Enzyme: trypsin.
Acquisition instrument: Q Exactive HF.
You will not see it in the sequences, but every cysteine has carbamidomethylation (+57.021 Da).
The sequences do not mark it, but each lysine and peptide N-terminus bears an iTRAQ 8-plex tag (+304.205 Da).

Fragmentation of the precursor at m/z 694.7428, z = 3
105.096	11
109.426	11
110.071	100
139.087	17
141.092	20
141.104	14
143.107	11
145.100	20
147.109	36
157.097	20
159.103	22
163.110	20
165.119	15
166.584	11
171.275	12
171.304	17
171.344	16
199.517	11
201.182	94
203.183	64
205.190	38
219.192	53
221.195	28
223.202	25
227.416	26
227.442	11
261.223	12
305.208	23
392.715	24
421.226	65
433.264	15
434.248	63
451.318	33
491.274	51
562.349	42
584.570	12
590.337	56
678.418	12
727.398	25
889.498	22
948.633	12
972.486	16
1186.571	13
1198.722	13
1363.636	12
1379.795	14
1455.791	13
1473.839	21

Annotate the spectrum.
451.32 = y_1 +K; 678.42 = y_7++; 434.25 = b_1 +E; 491.27 = b_2 +G; 590.34 = b_3 +V; 727.40 = b_4 +H; 392.72 = b_5++ +G; 421.23 = b_6++ +G; 972.49 = b_7 +M; 562.35 = a_3; 110.07 = Imm-H

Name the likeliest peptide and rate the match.
EGVHGGMINKK
Chance of being right: 0.99

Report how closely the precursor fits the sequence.
The mass error is -5.7 ppm, as the calculated m/z is 694.7467.

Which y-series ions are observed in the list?
y1 and y7.

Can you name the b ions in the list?
b1, b2, b3, b4, b5, b6 and b7.